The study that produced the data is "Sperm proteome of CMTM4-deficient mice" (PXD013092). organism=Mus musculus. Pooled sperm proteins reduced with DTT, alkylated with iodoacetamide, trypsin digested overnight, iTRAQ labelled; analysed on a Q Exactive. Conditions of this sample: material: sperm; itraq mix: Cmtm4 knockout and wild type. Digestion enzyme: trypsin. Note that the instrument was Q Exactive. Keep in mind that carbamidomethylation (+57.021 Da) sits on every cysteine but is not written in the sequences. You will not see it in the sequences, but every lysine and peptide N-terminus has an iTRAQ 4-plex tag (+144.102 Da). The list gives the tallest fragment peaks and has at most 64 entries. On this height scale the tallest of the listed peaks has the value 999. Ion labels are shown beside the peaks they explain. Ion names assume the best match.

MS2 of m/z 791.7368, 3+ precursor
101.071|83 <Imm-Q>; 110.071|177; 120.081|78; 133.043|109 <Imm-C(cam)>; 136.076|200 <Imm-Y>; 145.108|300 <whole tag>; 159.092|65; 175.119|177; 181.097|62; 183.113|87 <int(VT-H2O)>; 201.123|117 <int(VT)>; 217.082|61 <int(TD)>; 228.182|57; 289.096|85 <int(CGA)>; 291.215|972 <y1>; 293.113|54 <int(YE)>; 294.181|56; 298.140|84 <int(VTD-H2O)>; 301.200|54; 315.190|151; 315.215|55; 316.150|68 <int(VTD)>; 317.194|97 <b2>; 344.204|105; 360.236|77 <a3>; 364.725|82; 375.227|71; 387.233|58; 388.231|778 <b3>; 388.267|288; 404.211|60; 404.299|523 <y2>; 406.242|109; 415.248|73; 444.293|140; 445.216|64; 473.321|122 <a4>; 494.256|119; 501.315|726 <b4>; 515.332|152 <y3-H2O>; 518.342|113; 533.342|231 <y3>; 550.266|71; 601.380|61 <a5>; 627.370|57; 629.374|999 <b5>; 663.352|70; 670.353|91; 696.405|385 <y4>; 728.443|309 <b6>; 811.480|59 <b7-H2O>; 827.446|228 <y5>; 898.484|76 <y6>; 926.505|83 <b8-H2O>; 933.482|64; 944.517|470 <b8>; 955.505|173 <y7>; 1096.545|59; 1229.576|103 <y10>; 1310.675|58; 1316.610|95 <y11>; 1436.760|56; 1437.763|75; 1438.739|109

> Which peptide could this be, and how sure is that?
{"ATAIQVTDISGGCGAMYEIK": "confident"}

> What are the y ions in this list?
y1, y2, y3, y4, y5, y6, y7, y10 and y11.